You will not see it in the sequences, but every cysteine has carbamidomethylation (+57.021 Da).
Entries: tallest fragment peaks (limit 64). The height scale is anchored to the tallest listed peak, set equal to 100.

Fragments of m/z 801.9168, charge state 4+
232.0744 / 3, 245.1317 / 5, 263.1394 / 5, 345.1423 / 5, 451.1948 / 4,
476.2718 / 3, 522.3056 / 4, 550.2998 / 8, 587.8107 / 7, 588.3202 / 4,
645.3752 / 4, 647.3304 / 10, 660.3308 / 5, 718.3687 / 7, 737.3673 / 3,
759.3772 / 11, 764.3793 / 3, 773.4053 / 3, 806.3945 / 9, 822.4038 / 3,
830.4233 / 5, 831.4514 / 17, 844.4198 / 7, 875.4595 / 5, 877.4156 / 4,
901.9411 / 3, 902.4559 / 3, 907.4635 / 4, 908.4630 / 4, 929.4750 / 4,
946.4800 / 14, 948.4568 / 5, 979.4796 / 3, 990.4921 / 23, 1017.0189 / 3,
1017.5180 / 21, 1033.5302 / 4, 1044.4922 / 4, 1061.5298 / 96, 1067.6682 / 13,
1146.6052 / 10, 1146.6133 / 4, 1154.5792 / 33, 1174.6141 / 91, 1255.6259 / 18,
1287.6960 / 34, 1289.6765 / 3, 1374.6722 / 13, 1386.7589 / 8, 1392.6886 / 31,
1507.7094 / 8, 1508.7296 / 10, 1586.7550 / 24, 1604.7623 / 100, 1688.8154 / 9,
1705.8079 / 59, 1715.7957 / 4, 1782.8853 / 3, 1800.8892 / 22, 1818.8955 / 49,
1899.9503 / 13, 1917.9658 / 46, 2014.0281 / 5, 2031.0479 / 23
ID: ALLDHPDLDALLVLTPDHTHADLACQALR
Conf.: 99%
Chemical formula: C140H226N40O44S; Error: -0.5 ppm; Bond coverage: 18 of 28; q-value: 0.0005; From protein: Oxidoreductase YteT (yteT, A0ABY3YW95); Protein positions: 60-88; Measured neutral mass: 3203.638 Da; Stretches of unproven order: A1-H5, P6-L8, C25-R29
Peak annotations: {"internal AC": 232.0744, "internal TPDH": 451.1948, "a5": 522.3056, "b5": 550.2998, "b11 2+": 587.8107, "y5": 647.3304, "y6": 718.3687, "y7": 831.4514, "b8": 875.4595, "y8": 946.4800, "b9": 990.4921, "y9": 1017.5180, "a10": 1033.5302, "b10": 1061.5298, "a11": 1146.6133, "y10": 1154.5792, "b11": 1174.6141, "y11": 1255.6259, "b12": 1287.6960, "y12-H2O": 1374.6722, "b13": 1386.7589, "y12": 1392.6886, "y13": 1507.7094, "y14-H2O": 1586.7550, "y14": 1604.7623, "y15": 1705.8079, "y16-H2O": 1800.8892, "y16": 1818.8955, "y17-H2O": 1899.9503, "y17": 1917.9658, "y18-NH3": 2014.0281, "y18": 2031.0479}

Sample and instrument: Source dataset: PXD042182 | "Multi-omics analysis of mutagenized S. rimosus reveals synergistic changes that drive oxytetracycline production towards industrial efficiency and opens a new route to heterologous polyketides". The sample under study is from Streptomyces rimosus subsp. rimosus. The sample: material: cells. Proteins were subjected to digestion with trypsin. MS instrument: Q Exactive HF. Fragments with a clear isotope pattern were recalculated as singly charged ions.